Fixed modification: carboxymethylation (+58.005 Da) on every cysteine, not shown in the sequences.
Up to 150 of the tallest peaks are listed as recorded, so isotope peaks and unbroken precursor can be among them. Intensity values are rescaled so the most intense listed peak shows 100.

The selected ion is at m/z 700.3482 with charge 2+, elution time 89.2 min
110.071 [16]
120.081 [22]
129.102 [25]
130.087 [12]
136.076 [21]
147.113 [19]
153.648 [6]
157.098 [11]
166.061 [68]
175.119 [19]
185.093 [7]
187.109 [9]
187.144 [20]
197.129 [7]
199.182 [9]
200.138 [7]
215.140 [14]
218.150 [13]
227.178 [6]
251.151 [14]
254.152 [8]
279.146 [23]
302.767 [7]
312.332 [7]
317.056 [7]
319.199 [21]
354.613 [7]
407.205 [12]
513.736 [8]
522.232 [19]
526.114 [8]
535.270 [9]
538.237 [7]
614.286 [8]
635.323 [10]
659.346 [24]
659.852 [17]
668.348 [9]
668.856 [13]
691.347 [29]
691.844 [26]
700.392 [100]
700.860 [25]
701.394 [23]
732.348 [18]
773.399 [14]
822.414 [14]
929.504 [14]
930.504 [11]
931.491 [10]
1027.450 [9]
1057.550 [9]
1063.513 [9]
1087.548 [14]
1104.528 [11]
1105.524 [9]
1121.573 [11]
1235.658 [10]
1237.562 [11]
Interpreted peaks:
147.11  y(1) +K
218.15  y(2) +A
319.20  y(3) +T
166.06  b(1) +[Formyl]-H
279.15  b(2) +L
407.21  b(3) +Q
522.23  b(4) +D
635.32  b(5) +L
129.10  y(1)-H2O
130.09  y(1)-NH3
929.50  y(9)-CH4SO
1057.55  y(10)-CH4SO
1104.53  y(10)-NH3
251.15  a(2)
668.35  precursor-CH4SO++
691.35  precursor-H2O++
110.07  immonium H
668.86  precursor-CH4SO++ isotope
691.84  precursor-H2O++ isotope
930.50  y(9)-CH4SO isotope
1105.52  y(10)-NH3 isotope
Best hit: [Formyl]-HLQDLM[Oxidation]EGLTAK
Assignment confidence: probable
Calculated monoisotopic mass: 1398.6813 Da | Mass error: +0.4 ppm | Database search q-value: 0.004 | From protein: DNA topoisomerase 1 (TOP1, P11387) | Order taken from the database: M6-L9

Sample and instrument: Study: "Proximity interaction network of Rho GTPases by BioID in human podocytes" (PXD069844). The specimen is from Homo sapiens. Experimental condition: material: immortalized podocytes, streptavidin pulldown; treatment: BioID bait Cdc42; genotype: wild type. Cleavage enzyme: trypsin. Spectra were acquired on Orbitrap Fusion.